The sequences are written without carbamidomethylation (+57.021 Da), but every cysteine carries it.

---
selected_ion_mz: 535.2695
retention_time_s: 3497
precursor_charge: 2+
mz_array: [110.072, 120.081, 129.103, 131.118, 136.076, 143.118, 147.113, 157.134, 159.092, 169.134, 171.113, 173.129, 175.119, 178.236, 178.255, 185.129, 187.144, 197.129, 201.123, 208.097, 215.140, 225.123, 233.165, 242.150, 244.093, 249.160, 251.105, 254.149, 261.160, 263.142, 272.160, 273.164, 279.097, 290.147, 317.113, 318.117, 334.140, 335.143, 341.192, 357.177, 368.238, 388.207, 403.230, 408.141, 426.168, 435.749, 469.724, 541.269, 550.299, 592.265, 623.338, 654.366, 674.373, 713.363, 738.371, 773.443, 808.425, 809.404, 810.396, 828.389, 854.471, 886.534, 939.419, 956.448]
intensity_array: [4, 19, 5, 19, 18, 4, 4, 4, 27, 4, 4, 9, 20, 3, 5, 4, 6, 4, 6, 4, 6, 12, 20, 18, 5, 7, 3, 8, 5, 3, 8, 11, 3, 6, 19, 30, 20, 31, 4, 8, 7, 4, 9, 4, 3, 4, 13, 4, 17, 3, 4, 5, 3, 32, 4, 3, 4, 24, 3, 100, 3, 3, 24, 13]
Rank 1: LQDYFIDR
How sure: almost certain
Mods: none
Theoretical neutral mass: 1068.5240 Da
Explained intensity: 50%
Cleavages seen: 7 of 7
From protein: tRNA(Ile)-lysidine synthase (tilS, Q2RM96)
Organism: Moorella thermoacetica
Neutral mass: 1068.524 Da
Marked peaks:
y6	828.389
y5	713.363
y7-NH3	939.419
internal FI-CO	233.165
y1	175.119
imm(F)	120.081
imm(Y)	136.076
b2	242.150
y4	550.299
y7-H2O++	469.724
y7	956.448
b2-NH3	225.123
y3	403.230
b3	357.177
y2	290.147
internal FI	261.160
internal QD	244.093
internal DY-CO	251.105
internal DY	279.097
internal DYF	426.168

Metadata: Sample: Moorella thermoacetica ATCC 39073. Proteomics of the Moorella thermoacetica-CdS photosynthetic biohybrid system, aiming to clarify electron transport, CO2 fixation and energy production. Cleavage enzyme: trypsin. MS2 spectra: HCD, acquired on Orbitrap Fusion Lumos.